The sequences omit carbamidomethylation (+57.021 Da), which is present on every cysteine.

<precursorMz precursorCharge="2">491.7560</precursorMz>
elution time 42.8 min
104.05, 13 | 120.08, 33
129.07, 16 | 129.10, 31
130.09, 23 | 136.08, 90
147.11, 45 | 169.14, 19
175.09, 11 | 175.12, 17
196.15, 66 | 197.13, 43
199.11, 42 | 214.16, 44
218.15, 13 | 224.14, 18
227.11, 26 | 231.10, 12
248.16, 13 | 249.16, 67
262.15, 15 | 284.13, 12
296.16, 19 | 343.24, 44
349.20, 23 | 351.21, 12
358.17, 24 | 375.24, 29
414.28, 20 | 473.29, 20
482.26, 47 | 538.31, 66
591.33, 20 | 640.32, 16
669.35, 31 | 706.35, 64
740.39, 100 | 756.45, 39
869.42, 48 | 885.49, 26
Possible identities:
#1 IYDLEMAK (confidence 0.99)
Formula: C44H71N9O14S; Share of listed intensity explained: 36%; Bonds covered: 6 of 7; From protein: Toxic anion resistance protein (RAK27_13155, A0AAW9JS43); Residues: 220-227; Species: Carnobacterium maltaromaticum
Ion assignments:
147.11 → y1
218.15 → y2
349.20 → y3
591.33 → y5
296.16 → y5^2
706.35 → y6
869.42 → y7
129.10 → y1-H2O
130.09 → y1-NH3
249.16 → a2
358.17 → DLE internal
104.05 → imm M
136.08 → imm Y
Apparently also in the isolation window: QIAMYLSR (2+), giving y1 175.12, y2 262.15, y3 375.24, y4 538.31, y5 669.35, y6 740.39

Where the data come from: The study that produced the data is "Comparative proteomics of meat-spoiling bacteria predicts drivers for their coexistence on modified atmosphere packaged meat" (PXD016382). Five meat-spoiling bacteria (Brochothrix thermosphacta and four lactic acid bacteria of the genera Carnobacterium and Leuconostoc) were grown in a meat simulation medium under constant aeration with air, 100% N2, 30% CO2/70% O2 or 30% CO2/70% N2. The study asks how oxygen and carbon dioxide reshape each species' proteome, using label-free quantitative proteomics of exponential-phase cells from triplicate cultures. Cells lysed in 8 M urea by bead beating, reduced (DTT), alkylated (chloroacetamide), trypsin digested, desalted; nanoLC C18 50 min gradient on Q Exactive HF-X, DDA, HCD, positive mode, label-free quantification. Experimental condition: material: bacterial cells; medium: meat simulation medium; time: exponential growth phase. The peptides result from digestion with trypsin. MS2 spectra: HCD, acquired on Q Exactive HF-X.